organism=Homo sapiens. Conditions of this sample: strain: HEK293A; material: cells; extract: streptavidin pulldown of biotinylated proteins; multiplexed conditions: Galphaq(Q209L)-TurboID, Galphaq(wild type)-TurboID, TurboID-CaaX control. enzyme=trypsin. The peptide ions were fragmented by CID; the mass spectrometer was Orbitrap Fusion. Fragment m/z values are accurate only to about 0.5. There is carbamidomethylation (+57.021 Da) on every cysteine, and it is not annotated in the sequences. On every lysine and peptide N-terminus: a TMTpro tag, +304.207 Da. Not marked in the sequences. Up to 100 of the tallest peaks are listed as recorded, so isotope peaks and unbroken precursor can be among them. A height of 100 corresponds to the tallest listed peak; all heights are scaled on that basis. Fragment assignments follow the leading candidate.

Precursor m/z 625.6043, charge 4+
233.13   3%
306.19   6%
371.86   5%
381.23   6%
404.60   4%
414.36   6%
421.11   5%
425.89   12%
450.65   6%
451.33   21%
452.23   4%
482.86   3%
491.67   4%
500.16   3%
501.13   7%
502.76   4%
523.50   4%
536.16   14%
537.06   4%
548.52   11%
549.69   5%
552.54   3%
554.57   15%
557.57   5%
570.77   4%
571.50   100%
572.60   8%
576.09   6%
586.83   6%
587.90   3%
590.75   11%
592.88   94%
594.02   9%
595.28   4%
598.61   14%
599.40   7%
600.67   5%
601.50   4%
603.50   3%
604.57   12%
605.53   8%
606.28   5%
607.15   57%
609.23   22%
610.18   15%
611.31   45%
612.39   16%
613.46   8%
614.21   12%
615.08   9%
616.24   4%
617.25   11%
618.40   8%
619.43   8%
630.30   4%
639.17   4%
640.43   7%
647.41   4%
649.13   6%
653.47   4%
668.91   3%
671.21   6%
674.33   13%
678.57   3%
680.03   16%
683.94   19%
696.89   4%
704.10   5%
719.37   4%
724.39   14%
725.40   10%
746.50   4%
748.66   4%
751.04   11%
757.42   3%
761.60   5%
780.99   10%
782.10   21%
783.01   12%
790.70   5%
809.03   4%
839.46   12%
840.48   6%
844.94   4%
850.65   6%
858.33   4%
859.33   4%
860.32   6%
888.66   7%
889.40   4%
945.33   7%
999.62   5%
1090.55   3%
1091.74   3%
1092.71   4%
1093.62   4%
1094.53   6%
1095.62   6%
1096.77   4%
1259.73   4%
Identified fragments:
| m/z | ion |
|---|---|
| 425.89 | b2++ |
| 451.33 | y1 |
| 452.23 | y1 isotope |
| 554.57 | b9+++ |
| 571.50 | b5++ |
| 592.88 | b10+++ |
| 611.31 | y2 |
| 612.39 | y2 isotope |
| 680.03 | y8++ |
| 683.94 | b12+++ |
| 724.39 | y3 |
| 751.04 | b8++ |
| 839.46 | y4 |
| 840.48 | y4 isotope |
| 850.65 | b2 |
| 1259.73 | y7 |
Top hit: LKPGHVPYCDLCK - very high, 99%
Modifications: only the fixed ones | Precursor mass error: -3.1 ppm | Explained intensity: 40% | Backbone bonds with an ion: 8 of 12 | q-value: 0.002 | Protein's organism: Homo sapiens | Observed mass: 2498.388 Da | Stretches of unproven order: L1-K2, P3-H5, P7-Y8